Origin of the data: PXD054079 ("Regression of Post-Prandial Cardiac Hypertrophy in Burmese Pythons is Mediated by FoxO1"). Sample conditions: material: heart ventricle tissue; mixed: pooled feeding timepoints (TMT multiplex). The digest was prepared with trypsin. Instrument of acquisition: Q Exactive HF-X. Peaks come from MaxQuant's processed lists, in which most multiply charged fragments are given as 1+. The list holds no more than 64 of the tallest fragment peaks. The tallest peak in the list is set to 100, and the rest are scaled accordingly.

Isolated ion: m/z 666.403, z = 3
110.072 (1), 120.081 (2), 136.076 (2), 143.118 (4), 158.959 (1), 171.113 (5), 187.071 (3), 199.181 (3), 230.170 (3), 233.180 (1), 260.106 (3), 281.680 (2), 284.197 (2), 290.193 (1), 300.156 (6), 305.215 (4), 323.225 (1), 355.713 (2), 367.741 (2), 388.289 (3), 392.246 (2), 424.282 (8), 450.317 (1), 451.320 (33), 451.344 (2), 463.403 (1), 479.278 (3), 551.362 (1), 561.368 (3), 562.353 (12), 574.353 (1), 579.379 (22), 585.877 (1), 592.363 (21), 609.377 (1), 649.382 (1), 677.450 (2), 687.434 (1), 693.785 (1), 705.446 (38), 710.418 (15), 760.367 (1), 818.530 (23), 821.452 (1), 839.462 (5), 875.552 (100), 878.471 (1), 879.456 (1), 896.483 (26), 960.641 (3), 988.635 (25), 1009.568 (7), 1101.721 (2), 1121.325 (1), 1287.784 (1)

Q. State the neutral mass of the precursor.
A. Subtract 1.00728 from the m/z and multiply the result by 3: 1996.187 Da.

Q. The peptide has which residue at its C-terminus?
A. K = lysine.

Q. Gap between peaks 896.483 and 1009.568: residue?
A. With a residue mass of 113.084, leucine or isoleucine (L/I) matches the gap of 113.085.

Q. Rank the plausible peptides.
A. [TMTpro]-SSLLLGILGEMQK[TMTpro]
Posterior probability: 0.99
Other possibilities: n/a

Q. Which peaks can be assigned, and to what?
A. 451.320 (y1) | 579.379 (y2) | 290.193 (y2++) | 710.418 (y3) | 355.713 (y3++) | 839.462 (y4) | 896.483 (y5) | 1009.568 (y6) | 392.246 (b1) | 479.278 (b2) | 592.363 (b3) | 705.446 (b4) | 818.530 (b5) | 875.552 (b6) | 988.635 (b7) | 1101.721 (b8) | 1287.784 (b10) | 561.368 (y2-H2O) | 562.353 (y2-NH3) | 281.680 (y2-NH3++) | 821.452 (y4-H2O) | 878.471 (y5-H2O) | 879.456 (y5-NH3) | 574.353 (b3-H2O) | 687.434 (b4-H2O) | 677.450 (a4) | 960.641 (a7) | 143.118 (int. LG-CO) | 171.113 (int. LG) | 187.071 (int. GE) | 260.106 (int. MQ) | 284.197 (int. LLG) | 300.156 (int. LGE) | 305.215 (intact tag)

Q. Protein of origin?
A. ATP-binding cassette sub-family C member 8 (ABCC8, A0A9F2W9A3), residues 717 to 729.

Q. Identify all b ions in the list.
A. b1, b2, b3, b4, b5, b6, b7, b8 and b10.

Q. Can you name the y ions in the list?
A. y1, y2, y3, y4, y5 and y6.